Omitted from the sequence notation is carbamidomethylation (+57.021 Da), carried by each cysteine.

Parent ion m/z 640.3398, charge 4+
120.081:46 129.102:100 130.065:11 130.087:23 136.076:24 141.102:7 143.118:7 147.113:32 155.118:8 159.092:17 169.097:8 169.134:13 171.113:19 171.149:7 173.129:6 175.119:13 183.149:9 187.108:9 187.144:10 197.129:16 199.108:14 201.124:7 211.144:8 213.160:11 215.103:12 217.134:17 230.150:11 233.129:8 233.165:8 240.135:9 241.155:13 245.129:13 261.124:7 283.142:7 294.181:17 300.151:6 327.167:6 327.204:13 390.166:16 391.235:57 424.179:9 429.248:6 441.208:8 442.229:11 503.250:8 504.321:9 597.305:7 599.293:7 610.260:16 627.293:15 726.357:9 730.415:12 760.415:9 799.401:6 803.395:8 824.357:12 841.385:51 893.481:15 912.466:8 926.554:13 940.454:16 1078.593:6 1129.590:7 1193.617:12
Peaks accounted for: 147.11 [y1], 294.18 [y2], 391.24 [y3], 504.32 [y4], 893.48 [y7], 1078.59 [y9], 1193.62 [y10], 760.42 [y13^2], 155.12 [b1], 327.17 [b3], 441.21 [b4], 627.29 [b5], 726.36 [b6], 841.39 [b7], 940.45 [b8], 129.10 [y1-18], 130.09 [y1-17], 424.18 [b4-17], 610.26 [b5-17], 824.36 [b7-17], 599.29 [a5], 169.13 [internal-VP-28], 171.11 [internal-PT-28], 183.15 [internal-IP-28], 187.11 [internal-VD-28], 197.13 [internal-VP], 199.11 [internal-PT], 211.14 [internal-IP], 215.10 [internal-VD], 217.13 [internal-PF-28], 230.15 [internal-TK], 233.13 [internal-PY-28], 245.13 [internal-PF], 261.12 [internal-PY], 327.20 [internal-PTK], 390.17 [internal-PYE], 429.25 [internal-KDGK], 442.23 [internal-PTKD], 503.25 [internal-PYEI], 120.08 [imm F], 136.08 [imm Y], 159.09 [imm W]
Sequences that fit:
* [Delta:H(2)C(2)]-KGDNWVDVVPTKDGKPYEIPFK	85%
Intensity explained: 80% | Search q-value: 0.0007 | From protein: Flagellar filament outer layer protein FlaA, putative (TDE_1408, Q73MU9) | Location: 96-117 | Organism: Treponema denticola | Neutral mass: 2557.330 Da | Residues the ladder does not order: G2-D3, P10-K12, G14-K15, P16-E18

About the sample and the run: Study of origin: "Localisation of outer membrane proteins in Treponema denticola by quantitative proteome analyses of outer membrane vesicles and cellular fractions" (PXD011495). Organism of origin: Treponema denticola ATCC 35405. The sample: strain: ATCC 35405. Digest: trypsin. Acquired on Q Exactive with HCD.